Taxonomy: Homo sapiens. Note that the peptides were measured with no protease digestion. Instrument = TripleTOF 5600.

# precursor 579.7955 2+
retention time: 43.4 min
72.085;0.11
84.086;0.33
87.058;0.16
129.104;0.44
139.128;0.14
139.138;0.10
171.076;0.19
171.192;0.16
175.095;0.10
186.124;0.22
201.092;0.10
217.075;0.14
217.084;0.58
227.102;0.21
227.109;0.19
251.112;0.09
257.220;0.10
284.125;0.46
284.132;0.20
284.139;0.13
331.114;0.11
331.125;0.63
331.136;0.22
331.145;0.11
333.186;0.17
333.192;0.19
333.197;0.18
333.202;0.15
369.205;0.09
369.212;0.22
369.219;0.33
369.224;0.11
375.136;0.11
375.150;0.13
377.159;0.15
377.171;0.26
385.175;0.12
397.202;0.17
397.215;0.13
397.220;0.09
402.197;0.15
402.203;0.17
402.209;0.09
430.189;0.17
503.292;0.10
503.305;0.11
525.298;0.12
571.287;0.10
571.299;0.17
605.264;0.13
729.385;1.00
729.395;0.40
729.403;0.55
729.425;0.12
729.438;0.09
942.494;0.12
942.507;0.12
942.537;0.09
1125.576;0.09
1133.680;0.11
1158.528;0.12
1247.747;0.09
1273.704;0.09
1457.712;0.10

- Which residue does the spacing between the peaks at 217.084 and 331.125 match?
  It works out to 114.041, which fits asparagine (N) (residue mass 114.043).

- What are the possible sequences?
  SENVPEGIKW
How sure: very high

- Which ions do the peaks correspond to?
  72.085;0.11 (none)
84.086;0.33 (none)
87.058;0.16 (none)
129.104;0.44 (none)
139.128;0.14 (none)
139.138;0.10 (none)
171.076;0.19 (none)
171.192;0.16 (none)
175.095;0.10 (none)
186.124;0.22 (none)
201.092;0.10 (none)
217.075;0.14 (none)
217.084;0.58 (b2)
227.102;0.21 (none)
227.109;0.19 (none)
251.112;0.09 (none)
257.220;0.10 (none)
284.125;0.46 (none)
284.132;0.20 (none)
284.139;0.13 (none)
331.114;0.11 (none)
331.125;0.63 (b3)
331.136;0.22 (none)
331.145;0.11 (none)
333.186;0.17 (none)
333.192;0.19 (y2)
333.197;0.18 (none)
333.202;0.15 (none)
369.205;0.09 (none)
369.212;0.22 (none)
369.219;0.33 (none)
369.224;0.11 (none)
375.136;0.11 (none)
375.150;0.13 (none)
377.159;0.15 (none)
377.171;0.26 (none)
385.175;0.12 (none)
397.202;0.17 (none)
397.215;0.13 (none)
397.220;0.09 (none)
402.197;0.15 (a4)
402.203;0.17 (none)
402.209;0.09 (none)
430.189;0.17 (b4)
503.292;0.10 (y4)
503.305;0.11 (none)
525.298;0.12 (none)
571.287;0.10 (parent-NH3++)
571.299;0.17 (none)
605.264;0.13 (none)
729.385;1.00 (none)
729.395;0.40 (y6)
729.403;0.55 (none)
729.425;0.12 (none)
729.438;0.09 (none)
942.494;0.12 (none)
942.507;0.12 (y8)
942.537;0.09 (none)
1125.576;0.09 (none)
1133.680;0.11 (none)
1158.528;0.12 (none)
1247.747;0.09 (none)
1273.704;0.09 (none)
1457.712;0.10 (none)

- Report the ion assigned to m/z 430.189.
  The signal at m/z 430.189 corresponds to b4, namely the first 4 residues (SENV), charge 1+.

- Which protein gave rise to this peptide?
  Zinc finger protein 518B (ZNF518B, Q9C0D4), residues 643 to 652.

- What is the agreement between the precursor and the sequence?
  Using the theoretical m/z of 579.7931, one obtains an error of +4.1 ppm.